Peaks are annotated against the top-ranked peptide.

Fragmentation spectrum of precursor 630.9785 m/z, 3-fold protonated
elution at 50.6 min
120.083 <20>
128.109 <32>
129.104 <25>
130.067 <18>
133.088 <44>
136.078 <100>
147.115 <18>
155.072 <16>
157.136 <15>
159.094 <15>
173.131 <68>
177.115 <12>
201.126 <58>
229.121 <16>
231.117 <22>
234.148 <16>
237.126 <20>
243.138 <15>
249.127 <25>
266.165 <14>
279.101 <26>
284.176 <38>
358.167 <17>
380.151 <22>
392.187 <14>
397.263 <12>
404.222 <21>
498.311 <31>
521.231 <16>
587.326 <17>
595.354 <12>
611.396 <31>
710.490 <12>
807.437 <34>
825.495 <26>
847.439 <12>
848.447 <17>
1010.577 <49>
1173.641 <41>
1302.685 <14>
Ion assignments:
  147.115 y1 +K
  234.148 y2 +S
  595.354 y5 +FTI
  807.437 y7 +PD
  404.222 y7^2
  129.104 y1-H2O
  249.127 a2
  120.083 imm F
  136.078 imm Y
  159.094 imm W
Suggested sequence: EFYDKTWNPDFTISK
Reliability: 0.90
Formula: C89H123N19O27
Calculated mass: 1889.8836 Da
Error: +15.9 ppm
Intensity explained: 28%
Cleavages seen: 4 of 14
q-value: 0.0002
Organism: Brochothrix thermosphacta
Measured neutral mass: 1889.914 Da
Order taken from the database: E1-N8, P9-D10, F11-I13

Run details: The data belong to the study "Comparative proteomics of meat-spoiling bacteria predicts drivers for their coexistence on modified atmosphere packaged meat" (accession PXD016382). Sample conditions: material: bacterial cells; medium: meat simulation medium; time: exponential growth phase. Protease used: trypsin. The spectra come from Q Exactive HF-X, and fragmentation was by HCD.